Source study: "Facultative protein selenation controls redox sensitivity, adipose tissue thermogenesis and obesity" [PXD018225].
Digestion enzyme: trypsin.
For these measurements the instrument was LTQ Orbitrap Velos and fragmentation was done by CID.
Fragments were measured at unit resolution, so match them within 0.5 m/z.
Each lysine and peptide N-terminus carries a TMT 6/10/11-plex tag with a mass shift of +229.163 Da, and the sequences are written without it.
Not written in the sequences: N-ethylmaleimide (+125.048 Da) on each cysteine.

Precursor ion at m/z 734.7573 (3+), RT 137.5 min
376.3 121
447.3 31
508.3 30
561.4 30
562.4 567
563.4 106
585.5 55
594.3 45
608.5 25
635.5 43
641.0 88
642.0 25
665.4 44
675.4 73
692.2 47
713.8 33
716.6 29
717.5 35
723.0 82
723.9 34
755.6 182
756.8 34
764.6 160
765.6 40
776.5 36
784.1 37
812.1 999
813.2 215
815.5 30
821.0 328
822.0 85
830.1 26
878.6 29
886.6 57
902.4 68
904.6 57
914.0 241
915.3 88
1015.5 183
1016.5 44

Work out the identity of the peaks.
376.3: y1; 562.4: y2; 675.4: y3; 776.5: y4; 904.6: y5; 594.3: y8^2+; 902.4: b5; 1015.5: b6; 764.6: b11^2+; 821.0: b12^2+; 914.0: b13^2+; 886.6: y5-H2O; 641.0: b9-H2O^2+; 755.6: b11-H2O^2+; 812.1: b12-H2O^2+; 563.4: y2 M+1; 1016.5: b6 M+1

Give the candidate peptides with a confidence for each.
{"TCLMVLPSVQTIWK": "99%"}